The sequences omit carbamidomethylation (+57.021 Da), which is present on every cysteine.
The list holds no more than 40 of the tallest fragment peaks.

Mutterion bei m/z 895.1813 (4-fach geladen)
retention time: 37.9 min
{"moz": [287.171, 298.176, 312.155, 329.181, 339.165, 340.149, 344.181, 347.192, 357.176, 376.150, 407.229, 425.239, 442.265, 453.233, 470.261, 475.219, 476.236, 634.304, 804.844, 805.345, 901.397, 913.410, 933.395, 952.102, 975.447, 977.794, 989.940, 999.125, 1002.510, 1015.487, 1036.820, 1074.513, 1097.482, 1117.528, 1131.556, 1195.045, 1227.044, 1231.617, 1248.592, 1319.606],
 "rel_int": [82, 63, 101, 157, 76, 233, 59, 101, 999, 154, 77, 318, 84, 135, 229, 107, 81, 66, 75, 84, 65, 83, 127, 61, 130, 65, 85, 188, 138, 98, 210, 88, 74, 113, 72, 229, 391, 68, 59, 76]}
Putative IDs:
#1 LNEILAANTGKPYDVIAADTERDYYM[Oxidation]SAEEAK (good)
PTMs: oxidation on M26; Molecular formula: C155H241N39O56S; Mass error: +0.9 ppm; Matched intensity: 77%; Cleavages seen: 13 of 31; Protein match: ATP-dependent Clp protease proteolytic subunit (clpP, C7GE01); Location: 150-181; Stretches of unproven order: L1-N2, A7-T9, G10-K11, P12-V15, A17-D19, T20-M26, S27-A28, E30-K32
Ions assigned: internal TGK (287.171), a3 (329.181), b3-H2O (339.165), b3-NH3 (340.149), y3 (347.192), b3 (357.176), internal PYD (376.150), a4 (442.265), b4-NH3 (453.233), b4 (470.261), internal PYDV (475.219), y4 (476.236), y6 (634.304), y13^2 (804.844), y13^2 iso1 (805.345), y16-CH4SO^2 (901.397), y16^2 (933.395), y26^3 (975.447), y17^2 (989.940), y27^3 (999.125), y28^3 (1036.820), y29^3 (1074.513), y30^3 (1117.528), y21-CH4SO^2 (1195.045), y21^2 (1227.044), y23^2 (1319.606)

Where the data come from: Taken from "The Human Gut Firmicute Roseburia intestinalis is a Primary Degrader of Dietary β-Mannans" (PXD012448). The sample originates from Roseburia intestinalis L1-82. Sample details: strain: L1-82; genome: PRJNA30005; medium: YCFA with 0.5% glucose; time: mid-exponential phase. Peptides were produced with trypsin as the protease. The instrument in this experiment was Q Exactive; ions were fragmented by HCD.